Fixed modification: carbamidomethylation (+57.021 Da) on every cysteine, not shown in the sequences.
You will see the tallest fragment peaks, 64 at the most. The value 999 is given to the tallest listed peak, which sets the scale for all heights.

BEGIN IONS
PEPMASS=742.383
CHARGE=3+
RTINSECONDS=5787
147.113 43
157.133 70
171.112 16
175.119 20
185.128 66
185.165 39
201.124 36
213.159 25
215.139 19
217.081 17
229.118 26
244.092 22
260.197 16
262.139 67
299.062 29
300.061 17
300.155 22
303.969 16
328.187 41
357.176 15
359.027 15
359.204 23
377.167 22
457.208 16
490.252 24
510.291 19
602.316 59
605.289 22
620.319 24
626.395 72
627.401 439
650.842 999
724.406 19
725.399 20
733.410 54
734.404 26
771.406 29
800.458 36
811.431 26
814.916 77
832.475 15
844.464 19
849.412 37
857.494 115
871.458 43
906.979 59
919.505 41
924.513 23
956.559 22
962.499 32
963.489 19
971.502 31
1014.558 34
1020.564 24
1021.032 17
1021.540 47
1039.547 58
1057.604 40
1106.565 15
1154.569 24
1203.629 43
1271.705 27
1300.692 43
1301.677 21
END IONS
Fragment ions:
y1: 147.113
y4-NH3 2+: 201.124
y2: 260.197
y6-H2O: 602.316
b5: 605.289
y6: 620.319
y7: 733.410
y8: 832.475
b7: 849.412
y9: 919.505
b8: 962.499
y10: 1020.564
Interpretation: KVDDFPFIDQTSVLDSSALK, 90%
Modifications: none
Molecular formula: C100H157N23O34
Monoisotopic mass: 2224.1263 Da
Matched intensity: 12%
Cleavages seen: 10 of 19
Protein: KIAA1671 (KIAA1671, E1BC55)
Protein's organism: Bos taurus
Stretches of unproven order: K1-F5, P6-F7, D9-Q10, D15-A18
Likely also present: AIPPFDIQIIDDK, charge 2, m/z 742.90; its peaks: b2 185.128, y2 262.139, y3 377.167, y4 490.252, y9 1106.565, y10 1203.629

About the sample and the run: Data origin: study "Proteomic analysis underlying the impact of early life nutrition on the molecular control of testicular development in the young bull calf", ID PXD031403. Source species: Bos taurus. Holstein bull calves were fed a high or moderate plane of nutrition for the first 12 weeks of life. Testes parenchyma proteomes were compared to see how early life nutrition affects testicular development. Conditions of this sample: material: testes parenchyma. The proteins underwent trypsin digestion. Spectra were recorded on Q Exactive using HCD fragmentation.